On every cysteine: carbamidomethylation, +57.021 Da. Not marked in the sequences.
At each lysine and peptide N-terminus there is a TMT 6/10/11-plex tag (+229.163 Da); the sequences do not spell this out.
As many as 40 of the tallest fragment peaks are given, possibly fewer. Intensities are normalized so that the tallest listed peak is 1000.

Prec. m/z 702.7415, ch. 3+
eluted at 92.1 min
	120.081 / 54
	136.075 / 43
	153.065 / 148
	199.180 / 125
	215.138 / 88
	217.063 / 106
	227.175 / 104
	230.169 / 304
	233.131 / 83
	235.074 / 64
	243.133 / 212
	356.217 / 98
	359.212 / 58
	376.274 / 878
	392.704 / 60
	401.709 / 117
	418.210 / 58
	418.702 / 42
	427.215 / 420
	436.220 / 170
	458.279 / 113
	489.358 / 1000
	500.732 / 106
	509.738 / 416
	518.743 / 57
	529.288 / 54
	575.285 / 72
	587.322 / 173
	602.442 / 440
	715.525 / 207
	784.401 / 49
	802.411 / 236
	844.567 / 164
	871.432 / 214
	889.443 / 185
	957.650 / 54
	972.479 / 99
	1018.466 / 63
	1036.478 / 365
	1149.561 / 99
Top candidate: EVENTSM(ox)ILELIIK [99%]
Elemental formula: C88[13C]8H166N18[15N]2O29S
Theoretical neutral mass: 2105.2059 Da
Matched intensity: 74%
Source protein: GTPase IMAP family member 4 (Gimap4, Q99JY3)
Taxon: Mus musculus
Measured neutral mass: 2105.203 Da
Marked peaks: 199.18 internal IL-28; 215.14 internal LE-28; 217.06 internal SM(ox)-18; 227.18 internal IL; 230.17 tag ion; 235.07 internal SM(ox); 243.13 internal LE; 356.22 internal ILE; 359.21 b1; 376.27 y1; 458.28 b2; 489.36 y2; 587.32 b3; 602.44 y3; 715.53 y4; 784.40 b5-18; 802.41 b5; 844.57 y5; 871.43 b6-18; 889.44 b6; 957.65 y6; 972.48 b7-64; 1018.47 b7-18; 1036.48 b7; 1149.56 b8

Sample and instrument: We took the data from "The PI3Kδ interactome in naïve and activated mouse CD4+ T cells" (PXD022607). Taxon: Mus musculus. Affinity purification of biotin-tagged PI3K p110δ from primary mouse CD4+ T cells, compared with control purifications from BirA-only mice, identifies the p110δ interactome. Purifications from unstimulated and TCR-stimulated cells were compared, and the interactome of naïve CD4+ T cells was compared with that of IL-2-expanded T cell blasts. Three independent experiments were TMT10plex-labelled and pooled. Sample conditions: material: CD4+ T cell blasts; extract: streptavidin affinity purification; mixed: p110δ-AviTag vs control pull-down, unstimulated vs TCR-stimulated. Digestion was done with trypsin. The mass spectrometer used was Q Exactive Plus, with HCD as the fragmentation method.